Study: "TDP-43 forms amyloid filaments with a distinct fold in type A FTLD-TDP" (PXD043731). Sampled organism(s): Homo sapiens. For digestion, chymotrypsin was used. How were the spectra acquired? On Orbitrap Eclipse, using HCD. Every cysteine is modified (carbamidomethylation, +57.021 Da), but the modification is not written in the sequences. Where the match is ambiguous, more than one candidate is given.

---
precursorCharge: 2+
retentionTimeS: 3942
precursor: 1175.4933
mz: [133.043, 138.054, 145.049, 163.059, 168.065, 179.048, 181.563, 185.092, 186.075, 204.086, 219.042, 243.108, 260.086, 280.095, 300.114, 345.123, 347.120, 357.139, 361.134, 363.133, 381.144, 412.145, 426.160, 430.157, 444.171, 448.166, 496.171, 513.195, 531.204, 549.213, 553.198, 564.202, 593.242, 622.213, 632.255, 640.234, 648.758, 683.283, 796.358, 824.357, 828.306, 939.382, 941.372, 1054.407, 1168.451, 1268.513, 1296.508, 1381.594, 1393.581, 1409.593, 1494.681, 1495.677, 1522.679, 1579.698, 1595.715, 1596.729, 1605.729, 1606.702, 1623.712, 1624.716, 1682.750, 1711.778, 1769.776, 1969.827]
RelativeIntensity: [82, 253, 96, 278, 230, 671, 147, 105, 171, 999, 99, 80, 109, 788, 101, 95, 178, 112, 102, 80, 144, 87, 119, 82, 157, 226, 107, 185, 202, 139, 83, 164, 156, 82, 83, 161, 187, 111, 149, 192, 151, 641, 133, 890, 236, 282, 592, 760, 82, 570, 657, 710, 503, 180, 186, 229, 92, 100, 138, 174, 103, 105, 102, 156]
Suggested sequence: SCCRFLDDNQIITSSGDTTC, probability 0.99
Mods: only the fixed ones
Intensity explained: 64%
Bond coverage: 14 of 19
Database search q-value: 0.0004
From protein: Guanine nucleotide-binding protein G(I)/G(S)/G(T) subunit beta-2 (GNB2, P62879)
Taxon: Homo sapiens
Measured neutral mass: 2348.972 Da
Termini: one end was not made by the enzyme
Order taken from the database: S1-R4, F5-L6
Explained peaks:
mz,ion
133.043,imm(C(cam))
179.048,y1
243.108,int(NQ)
260.086,int(SGD)
280.095,y2
347.120,int(SSGD)
361.134,int(SGDT)
363.133,y3-H2O
381.144,y3
496.171,y4
553.198,y5
564.202,b4
622.213,y6-H2O
648.758,b10(2+)
796.358,a6
824.357,b6
828.306,y8
939.382,b7
1054.407,b8
1168.451,b9
1268.513,a10
1296.508,b10
1381.594,a11
1393.581,y13-H2O
1409.593,b11
1494.681,a12
1495.677,a12+i
1522.679,b12
1606.702,b13-NH3
1623.712,b13
1624.716,b13+i
1969.827,b17